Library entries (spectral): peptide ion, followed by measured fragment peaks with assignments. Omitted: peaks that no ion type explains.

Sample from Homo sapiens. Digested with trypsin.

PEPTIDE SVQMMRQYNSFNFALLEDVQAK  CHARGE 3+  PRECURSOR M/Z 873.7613
- 315.1611/15 b3
- 346.2101/43 y3
- 484.7654/11 y9-18^2
- 560.3017/37 y5
- 569.7592/17 b9^2
- 689.3459/81 y6
- 743.8196/19 b12^2
- 802.4302/100 y7
- 808.3588/24 b13-18^2
- 817.3489/22 b13^2
- 915.5060/64 y8
- 986.5356/40 y9
- 1022.0179/19 y17^2
- 1024.4651/17 b8
- 1121.4634/12 b9-17
- 1133.6123/27 y10
- 1225.5402/25 b10
- 1247.6490/16 y11
- 1486.6406/14 b12
Match confidence: 0.99